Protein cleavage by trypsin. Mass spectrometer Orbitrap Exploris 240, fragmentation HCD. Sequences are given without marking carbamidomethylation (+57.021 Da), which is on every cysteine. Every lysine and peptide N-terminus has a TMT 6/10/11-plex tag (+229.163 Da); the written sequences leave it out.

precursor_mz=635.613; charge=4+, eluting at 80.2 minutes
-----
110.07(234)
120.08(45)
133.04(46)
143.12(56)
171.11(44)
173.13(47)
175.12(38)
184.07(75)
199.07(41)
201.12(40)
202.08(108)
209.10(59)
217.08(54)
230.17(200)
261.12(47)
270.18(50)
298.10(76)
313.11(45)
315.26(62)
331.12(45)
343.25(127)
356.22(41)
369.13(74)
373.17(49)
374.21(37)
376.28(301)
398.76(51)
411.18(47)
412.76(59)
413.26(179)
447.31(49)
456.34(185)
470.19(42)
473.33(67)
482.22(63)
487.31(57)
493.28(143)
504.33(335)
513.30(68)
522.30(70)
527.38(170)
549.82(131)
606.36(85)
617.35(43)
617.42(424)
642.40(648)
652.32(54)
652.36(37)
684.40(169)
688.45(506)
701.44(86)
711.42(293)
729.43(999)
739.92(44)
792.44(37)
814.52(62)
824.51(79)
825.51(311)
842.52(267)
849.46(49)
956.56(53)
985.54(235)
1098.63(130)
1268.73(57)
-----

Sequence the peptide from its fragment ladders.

Neutral mass 2538.423 Da (precursor m/z 635.613, 4+).

From the C-terminus, the y series, with water plus one proton (19.018) as its origin:
y1 376.28: +357.26 = K(+229.16)
y2 504.33: +128.05 = Q
y3 617.42: +113.09 = L/I
y4 688.45: +71.03 = A
y5 825.51: +137.06 = H
y6 985.54: +160.03 = C(+57.02)
y7 1098.63: +113.09 = L/I
y9 1268.73: +170.10 = a gap, perhaps A + V, or G + L/I
Last y -> MH+ (whole peptide): 1270.70 = a gap, left open

Stepping through the b ions from the N-terminus, beginning from a proton (1.007):
b1 343.25: +342.24 = L/I with the terminal +229.16
b2 456.34: +113.09 = L/I
b3 527.38: +71.04 = A
b4 642.40: +115.02 = D
b5 729.43: +87.03 = S
b6 842.52: +113.09 = L/I
b7 956.56: +114.04 = N

The complement of y 1268.73 lies 315.15 from b 956.56: a gap, left open

Together the steps give LLADSLN<gap 315.15><gap 170.10>LCHALQK, with each open stretch written as its mass. Leu and Ile weigh the same, so both are written L.

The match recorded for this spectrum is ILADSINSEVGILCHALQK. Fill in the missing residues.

The gap of 315.15 is SEV, calculated 315.143.
The gap of 170.10 is GI, calculated 170.106.
Calculated mass 2538.425 Da; observed 2538.423 Da.

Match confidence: high
Peak identities: y1 (376.28), y2 (504.33), y3 (617.42), y4 (688.45), y5 (825.51), y5++ (413.26), y6 (985.54), y6++ (493.28), y7 (1098.63), y7++ (549.82), y8++ (606.36), y9 (1268.73), y10++ (684.40), y12++ (792.44), y13++ (849.46), b1 (343.25), b2 (456.34), b3 (527.38), b4 (642.40), b5 (729.43), b6 (842.52), b7 (956.56), y2-NH3 (487.31), y11-H2O++ (739.92), b5-H2O (711.42), b6-H2O (824.51), a1 (315.26), a5 (701.44), a6 (814.52), internal GI-CO (143.12), internal GI (171.11), internal SI-CO (173.13), internal NS-H2O (184.07), internal SE-H2O (199.07), internal SI (201.12), internal NS (202.08), internal HA (209.10), internal SE (217.08), internal VGI (270.18), internal CH (298.10), internal NSE-H2O (313.11), internal NSE (331.12), internal CHA (369.13), internal SEVG (373.17), internal LCH (411.18), internal LCHA (482.22), immonium H (110.07), immonium C(cam) (133.04), intact tag (230.17)